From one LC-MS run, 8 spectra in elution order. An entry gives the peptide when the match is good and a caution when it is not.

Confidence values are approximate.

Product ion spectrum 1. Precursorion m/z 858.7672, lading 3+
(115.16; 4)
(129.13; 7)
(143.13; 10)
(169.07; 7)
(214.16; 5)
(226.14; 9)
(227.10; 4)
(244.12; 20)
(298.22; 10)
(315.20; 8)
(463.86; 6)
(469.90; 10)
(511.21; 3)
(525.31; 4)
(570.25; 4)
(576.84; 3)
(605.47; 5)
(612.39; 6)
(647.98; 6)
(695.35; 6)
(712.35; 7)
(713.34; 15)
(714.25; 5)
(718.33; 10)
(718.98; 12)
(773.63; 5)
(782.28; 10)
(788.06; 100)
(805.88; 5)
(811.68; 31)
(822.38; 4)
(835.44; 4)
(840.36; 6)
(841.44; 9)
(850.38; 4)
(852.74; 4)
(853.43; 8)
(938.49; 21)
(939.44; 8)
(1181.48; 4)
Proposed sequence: unassigned

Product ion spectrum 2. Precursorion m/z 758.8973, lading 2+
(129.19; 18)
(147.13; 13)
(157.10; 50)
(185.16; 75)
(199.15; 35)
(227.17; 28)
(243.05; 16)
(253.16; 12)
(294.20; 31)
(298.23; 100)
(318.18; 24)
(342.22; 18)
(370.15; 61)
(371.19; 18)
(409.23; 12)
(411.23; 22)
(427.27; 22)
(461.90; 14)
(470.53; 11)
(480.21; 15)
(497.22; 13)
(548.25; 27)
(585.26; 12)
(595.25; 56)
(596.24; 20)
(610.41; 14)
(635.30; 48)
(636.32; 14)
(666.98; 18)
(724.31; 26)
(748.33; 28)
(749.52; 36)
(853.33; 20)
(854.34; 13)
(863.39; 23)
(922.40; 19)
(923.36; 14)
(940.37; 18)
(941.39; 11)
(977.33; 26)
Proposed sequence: AILLENDLSTE(cam)NK - 60%
Fragment annotation:
(129.19; 18) "?"
(147.13; 13) "y1"
(157.10; 50) "a2"
(185.16; 75) "b2"
(199.15; 35) "?"
(227.17; 28) "?"
(243.05; 16) "y2-H2O"
(253.16; 12) "?"
(294.20; 31) "?"
(298.23; 100) "b3"
(318.18; 24) "?"
(342.22; 18) "?"
(370.15; 61) "?"
(371.19; 18) "?"
(409.23; 12) "?"
(411.23; 22) "b4"
(427.27; 22) "?"
(461.90; 14) "?"
(470.53; 11) "?"
(480.21; 15) "?"
(497.22; 13) "?"
(548.25; 27) "y4"
(585.26; 12) "?"
(595.25; 56) "?"
(596.24; 20) "?"
(610.41; 14) "y10^2+"
(635.30; 48) "y5"
(636.32; 14) "?"
(666.98; 18) "y11^2+"
(724.31; 26) "?"
(748.33; 28) "y6"
(749.52; 36) "prec-H2O^2+"
(853.33; 20) "?"
(854.34; 13) "?"
(863.39; 23) "y7"
(922.40; 19) "?"
(923.36; 14) "?"
(940.37; 18) "?"
(941.39; 11) "?"
(977.33; 26) "y8"

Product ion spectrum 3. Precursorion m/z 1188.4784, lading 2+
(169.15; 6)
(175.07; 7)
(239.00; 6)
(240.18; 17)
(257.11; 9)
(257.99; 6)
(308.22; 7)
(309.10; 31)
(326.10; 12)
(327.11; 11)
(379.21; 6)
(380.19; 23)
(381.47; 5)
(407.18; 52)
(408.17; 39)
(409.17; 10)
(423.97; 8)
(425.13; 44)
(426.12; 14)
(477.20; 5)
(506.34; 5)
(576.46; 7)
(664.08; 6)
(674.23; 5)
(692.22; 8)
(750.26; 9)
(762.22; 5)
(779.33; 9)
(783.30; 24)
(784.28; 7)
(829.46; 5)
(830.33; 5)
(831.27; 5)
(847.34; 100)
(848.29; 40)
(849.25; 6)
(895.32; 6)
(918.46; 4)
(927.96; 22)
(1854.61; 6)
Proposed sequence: QQSVPAASSYDS(ph)PMPPSM(ox)EDR - 40% / QQS(ph)VPAASSYDSPMPPSM(ox)EDR - 35% / QQSVPAASS(ph)YDSPMPPSM(ox)EDR - 5%
Too few site-determining ions to place the modification firmly.
Fragment annotation for the leading candidate:
(169.15; 6) "?"
(175.07; 7) "y1"
(239.00; 6) "b2-H2O"
(240.18; 17) "b2-NH3"
(257.11; 9) "b2"
(257.99; 6) "?"
(308.22; 7) "?"
(309.10; 31) "?"
(326.10; 12) "b3-H2O"
(327.11; 11) "?"
(379.21; 6) "?"
(380.19; 23) "?"
(381.47; 5) "?"
(407.18; 52) "?"
(408.17; 39) "?"
(409.17; 10) "?"
(423.97; 8) "?"
(425.13; 44) "b4-H2O"
(426.12; 14) "?"
(477.20; 5) "?"
(506.34; 5) "?"
(576.46; 7) "?"
(664.08; 6) "b7-H2O"
(674.23; 5) "?"
(692.22; 8) "?"
(750.26; 9) "y6"
(762.22; 5) "?"
(779.33; 9) "?"
(783.30; 24) "?"
(784.28; 7) "?"
(829.46; 5) "y7-H2O"
(830.33; 5) "?"
(831.27; 5) "?"
(847.34; 100) "y7"
(848.29; 40) "y7 isotope"
(849.25; 6) "?"
(895.32; 6) "?"
(918.46; 4) "y17-H3PO4^2+"
(927.96; 22) "?"
(1854.61; 6) "?"

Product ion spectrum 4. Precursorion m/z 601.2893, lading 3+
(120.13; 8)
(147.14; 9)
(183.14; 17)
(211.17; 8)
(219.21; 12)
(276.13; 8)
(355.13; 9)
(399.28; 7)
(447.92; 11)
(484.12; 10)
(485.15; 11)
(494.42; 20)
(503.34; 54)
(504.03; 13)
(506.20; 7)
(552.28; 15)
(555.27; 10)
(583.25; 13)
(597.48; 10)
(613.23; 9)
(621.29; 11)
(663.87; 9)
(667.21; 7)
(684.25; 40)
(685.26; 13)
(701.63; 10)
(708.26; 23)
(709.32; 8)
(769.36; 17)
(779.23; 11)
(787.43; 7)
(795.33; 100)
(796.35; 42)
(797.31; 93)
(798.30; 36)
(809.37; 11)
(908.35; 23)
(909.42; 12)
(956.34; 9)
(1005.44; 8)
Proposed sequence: APQQ(deam)EELPLSSDMVEK - 55% / APQ(deam)QEELPLSSDMVEK - 40%
Too few site-determining ions to place the modification firmly.
Fragment annotation for the leading candidate:
(120.13; 8) "?"
(147.14; 9) "y1"
(183.14; 17) "?"
(211.17; 8) "?"
(219.21; 12) "?"
(276.13; 8) "y2"
(355.13; 9) "y6^2+"
(399.28; 7) "b7^2+"
(447.92; 11) "b8^2+"
(484.12; 10) "?"
(485.15; 11) "?"
(494.42; 20) "y9-H2O^2+"
(503.34; 54) "y9^2+"
(504.03; 13) "?"
(506.20; 7) "y4"
(552.28; 15) "?"
(555.27; 10) "b5"
(583.25; 13) "?"
(597.48; 10) "?"
(613.23; 9) "?"
(621.29; 11) "y5"
(663.87; 9) "?"
(667.21; 7) "b6-NH3"
(684.25; 40) "b6"
(685.26; 13) "b6 isotope"
(701.63; 10) "?"
(708.26; 23) "y6"
(709.32; 8) "y6 isotope"
(769.36; 17) "a7"
(779.23; 11) "b7-H2O"
(787.43; 7) "?"
(795.33; 100) "y7"
(796.35; 42) "y7 isotope"
(797.31; 93) "b7"
(798.30; 36) "b7 isotope"
(809.37; 11) "?"
(908.35; 23) "y8"
(909.42; 12) "y8 isotope"
(956.34; 9) "?"
(1005.44; 8) "y9"

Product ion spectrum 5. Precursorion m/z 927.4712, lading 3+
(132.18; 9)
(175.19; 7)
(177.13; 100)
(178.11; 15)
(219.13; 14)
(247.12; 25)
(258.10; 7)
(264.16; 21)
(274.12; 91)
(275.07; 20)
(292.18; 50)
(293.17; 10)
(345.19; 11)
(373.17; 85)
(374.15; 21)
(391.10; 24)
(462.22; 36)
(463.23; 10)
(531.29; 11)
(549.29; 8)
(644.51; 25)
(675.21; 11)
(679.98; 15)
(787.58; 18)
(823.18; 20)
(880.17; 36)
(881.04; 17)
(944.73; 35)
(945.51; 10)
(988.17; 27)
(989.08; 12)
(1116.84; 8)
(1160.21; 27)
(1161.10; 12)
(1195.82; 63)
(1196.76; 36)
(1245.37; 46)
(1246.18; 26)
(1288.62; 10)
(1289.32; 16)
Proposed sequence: (cam)-FSVASSGLSENASQAPARPLSTNLYR - 90%
Fragment annotation:
(132.18; 9) "?"
(175.19; 7) "y1"
(177.13; 100) "a1"
(178.11; 15) "?"
(219.13; 14) "?"
(247.12; 25) "?"
(258.10; 7) "?"
(264.16; 21) "a2"
(274.12; 91) "b2-H2O"
(275.07; 20) "?"
(292.18; 50) "b2"
(293.17; 10) "?"
(345.19; 11) "?"
(373.17; 85) "b3-H2O"
(374.15; 21) "b3-H2O isotope"
(391.10; 24) "b3"
(462.22; 36) "b4"
(463.23; 10) "b4 isotope"
(531.29; 11) "b5-H2O"
(549.29; 8) "b5"
(644.51; 25) "y11^2+"
(675.21; 11) "b7-H2O"
(679.98; 15) "y12^2+"
(787.58; 18) "y14^2+"
(823.18; 20) "y15^2+"
(880.17; 36) "y16^2+"
(881.04; 17) "?"
(944.73; 35) "y17^2+"
(945.51; 10) "?"
(988.17; 27) "y18^2+"
(989.08; 12) "?"
(1116.84; 8) "y21^2+"
(1160.21; 27) "y22^2+"
(1161.10; 12) "?"
(1195.82; 63) "y23^2+"
(1196.76; 36) "?"
(1245.37; 46) "y24^2+"
(1246.18; 26) "?"
(1288.62; 10) "y25^2+"
(1289.32; 16) "?"

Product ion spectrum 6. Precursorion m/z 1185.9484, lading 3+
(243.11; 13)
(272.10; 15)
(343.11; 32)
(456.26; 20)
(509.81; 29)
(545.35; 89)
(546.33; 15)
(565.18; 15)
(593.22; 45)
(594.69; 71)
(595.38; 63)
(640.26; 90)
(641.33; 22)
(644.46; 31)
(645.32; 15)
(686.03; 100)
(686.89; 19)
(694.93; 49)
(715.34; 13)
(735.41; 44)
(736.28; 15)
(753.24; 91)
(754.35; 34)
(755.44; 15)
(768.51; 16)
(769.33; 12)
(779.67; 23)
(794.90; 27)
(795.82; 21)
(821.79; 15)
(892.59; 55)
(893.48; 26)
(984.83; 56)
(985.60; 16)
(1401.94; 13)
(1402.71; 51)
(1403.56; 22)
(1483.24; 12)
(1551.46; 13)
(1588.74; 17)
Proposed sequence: (cam)-VDALHC(cam)PPAAVVTVTPSPEGVFSSLQAKPSPSPR - 35%
Fragment annotation:
(243.11; 13) "?"
(272.10; 15) "y2 or b2"
(343.11; 32) "b3"
(456.26; 20) "y4 or b4"
(509.81; 29) "b9^2+"
(545.35; 89) "b10^2+"
(546.33; 15) "?"
(565.18; 15) "a5"
(593.22; 45) "b5"
(594.69; 71) "b11^2+"
(595.38; 63) "?"
(640.26; 90) "y6"
(641.33; 22) "y6 isotope"
(644.46; 31) "b12^2+"
(645.32; 15) "?"
(686.03; 100) "?"
(686.89; 19) "?"
(694.93; 49) "b13^2+"
(715.34; 13) "?"
(735.41; 44) "?"
(736.28; 15) "?"
(753.24; 91) "b6"
(754.35; 34) "b6 isotope"
(755.44; 15) "?"
(768.51; 16) "y7"
(769.33; 12) "?"
(779.67; 23) "y15^2+"
(794.90; 27) "b15^2+"
(795.82; 21) "?"
(821.79; 15) "?"
(892.59; 55) "y17^2+"
(893.48; 26) "?"
(984.83; 56) "y19^2+"
(985.60; 16) "?"
(1401.94; 13) "?"
(1402.71; 51) "y28^2+"
(1403.56; 22) "?"
(1483.24; 12) "?"
(1551.46; 13) "?"
(1588.74; 17) "b15"

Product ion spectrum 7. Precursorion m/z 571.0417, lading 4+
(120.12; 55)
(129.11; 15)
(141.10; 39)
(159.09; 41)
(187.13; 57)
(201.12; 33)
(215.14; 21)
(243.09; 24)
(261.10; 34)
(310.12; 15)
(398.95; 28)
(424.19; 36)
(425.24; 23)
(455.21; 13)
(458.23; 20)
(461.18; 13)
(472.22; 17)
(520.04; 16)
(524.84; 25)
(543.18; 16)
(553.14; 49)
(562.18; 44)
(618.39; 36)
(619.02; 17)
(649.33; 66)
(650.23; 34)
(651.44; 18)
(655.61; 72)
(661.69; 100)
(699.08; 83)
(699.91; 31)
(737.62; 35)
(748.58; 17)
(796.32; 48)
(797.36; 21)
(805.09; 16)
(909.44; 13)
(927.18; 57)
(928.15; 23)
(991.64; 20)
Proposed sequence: ADIEDELDKTIELFSTEK(cam)K - 65% / ADIEDELDKTIELFSTE(cam)KK - 5%
Too few site-determining ions to place the modification firmly.
Fragment annotation for the leading candidate:
(120.12; 55) "Imm-F"
(129.11; 15) "y1-H2O"
(141.10; 39) "?"
(159.09; 41) "a2"
(187.13; 57) "b2"
(201.12; 33) "?"
(215.14; 21) "b4^2+"
(243.09; 24) "?"
(261.10; 34) "?"
(310.12; 15) "?"
(398.95; 28) "y6^2+"
(424.19; 36) "?"
(425.24; 23) "?"
(455.21; 13) "y7^2+ or y11-H2O^3+"
(458.23; 20) "?"
(461.18; 13) "y3"
(472.22; 17) "?"
(520.04; 16) "y8^2+"
(524.84; 25) "?"
(543.18; 16) "?"
(553.14; 49) "?"
(562.18; 44) "y4"
(618.39; 36) "?"
(619.02; 17) "?"
(649.33; 66) "y5"
(650.23; 34) "y5 isotope"
(651.44; 18) "?"
(655.61; 72) "?"
(661.69; 100) "y16^3+"
(699.08; 83) "y17^3+"
(699.91; 31) "?"
(737.62; 35) "y18^3+"
(748.58; 17) "y12^2+"
(796.32; 48) "y6"
(797.36; 21) "y6 isotope"
(805.09; 16) "y13^2+"
(909.44; 13) "y7"
(927.18; 57) "y15^2+"
(928.15; 23) "?"
(991.64; 20) "y16^2+"

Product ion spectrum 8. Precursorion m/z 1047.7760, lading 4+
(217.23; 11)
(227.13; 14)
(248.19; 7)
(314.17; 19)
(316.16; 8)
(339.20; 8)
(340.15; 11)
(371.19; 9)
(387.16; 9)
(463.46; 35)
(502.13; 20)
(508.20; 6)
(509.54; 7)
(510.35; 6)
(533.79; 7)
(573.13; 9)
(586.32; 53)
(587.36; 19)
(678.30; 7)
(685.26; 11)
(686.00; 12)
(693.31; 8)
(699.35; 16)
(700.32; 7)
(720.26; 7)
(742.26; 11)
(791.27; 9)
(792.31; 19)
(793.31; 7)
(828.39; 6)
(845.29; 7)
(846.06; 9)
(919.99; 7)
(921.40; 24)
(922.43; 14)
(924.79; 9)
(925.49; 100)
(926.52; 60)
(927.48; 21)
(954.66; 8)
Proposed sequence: GLSHLGQVEPVPW(diox)ADAFAGPEDDLDLGPFSLPELPLQTK - 30%
Fragment annotation:
(217.23; 11) "?"
(227.13; 14) "?"
(248.19; 7) "y2"
(314.17; 19) "?"
(316.16; 8) "?"
(339.20; 8) "?"
(340.15; 11) "?"
(371.19; 9) "?"
(387.16; 9) "?"
(463.46; 35) "y8^2+"
(502.13; 20) "?"
(508.20; 6) "b5"
(509.54; 7) "?"
(510.35; 6) "?"
(533.79; 7) "?"
(573.13; 9) "?"
(586.32; 53) "y5"
(587.36; 19) "y5 isotope"
(678.30; 7) "?"
(685.26; 11) "y12^2+"
(686.00; 12) "?"
(693.31; 8) "b7"
(699.35; 16) "y6"
(700.32; 7) "y6 isotope"
(720.26; 7) "?"
(742.26; 11) "?"
(791.27; 9) "?"
(792.31; 19) "b8"
(793.31; 7) "b8 isotope"
(828.39; 6) "y7"
(845.29; 7) "b16^2+"
(846.06; 9) "?"
(919.99; 7) "?"
(921.40; 24) "b9"
(922.43; 14) "b9 isotope"
(924.79; 9) "?"
(925.49; 100) "y8"
(926.52; 60) "y8 isotope"
(927.48; 21) "?"
(954.66; 8) "b18^2+"

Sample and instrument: The enzyme used for digestion was trypsin. For these spectra the fragmentation method was HCD. Fragments were measured at unit resolution, so match them within 0.5 m/z.